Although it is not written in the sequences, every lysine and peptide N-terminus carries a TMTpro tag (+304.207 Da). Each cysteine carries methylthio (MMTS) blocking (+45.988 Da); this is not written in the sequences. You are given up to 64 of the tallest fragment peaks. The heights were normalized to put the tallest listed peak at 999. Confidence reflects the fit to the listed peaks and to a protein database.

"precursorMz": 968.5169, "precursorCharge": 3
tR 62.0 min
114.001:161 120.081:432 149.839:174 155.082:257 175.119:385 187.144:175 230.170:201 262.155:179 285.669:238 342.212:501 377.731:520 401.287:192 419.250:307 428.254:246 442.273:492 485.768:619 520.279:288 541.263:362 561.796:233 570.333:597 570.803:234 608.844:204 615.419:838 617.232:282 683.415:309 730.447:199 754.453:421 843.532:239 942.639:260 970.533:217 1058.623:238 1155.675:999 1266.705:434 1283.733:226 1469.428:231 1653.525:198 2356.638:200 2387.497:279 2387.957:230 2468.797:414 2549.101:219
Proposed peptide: HQLATDSTFSLDQPGGTLDLTLIR
P(correct): 99%
Modifications: only the fixed ones
Elemental formula: C121[13C]7H208N32[15N]2O42
Monoisotopic mass: 2902.5361 Da
Precursor error: -2.5 ppm
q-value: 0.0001
Source protein: Transcription intermediary factor 1-beta (TRIM28, Q13263)
Taxon: Homo sapiens
Precursor neutral mass: 2902.529 Da
Peptide ends: one end was not made by the enzyme
Stretches of unproven order: S7-D12, G15-T17, L20-T21
Explained peaks: 120.08 -> imm. F, 155.08 -> PG internal, 175.12 -> y1, 285.67 -> b2(2+), 342.21 -> b3(2+), 377.73 -> b4(2+), 401.29 -> y3, 419.25 -> b5-H2O(2+), 428.25 -> b5(2+), 442.27 -> b1, 485.77 -> b6(2+), 520.28 -> b7-H2O(2+), 541.26 -> PGGTLD internal, 570.33 -> b2, 570.80 -> b8-H2O(2+), 615.42 -> y5, 683.42 -> b3, 730.45 -> y6, 754.45 -> b4, 843.53 -> y7, 970.53 -> b6, 1058.62 -> y10, 1155.68 -> y11, 1266.71 -> y12-NH3, 1283.73 -> y12

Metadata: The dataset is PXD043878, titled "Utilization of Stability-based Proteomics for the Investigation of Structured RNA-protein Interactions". The sample derives from Homo sapiens. Sample details: strain: LNCaP; material: nuclear lysate. Enzyme: trypsin. The spectra come from Orbitrap Exploris 480, and fragmentation was by HCD.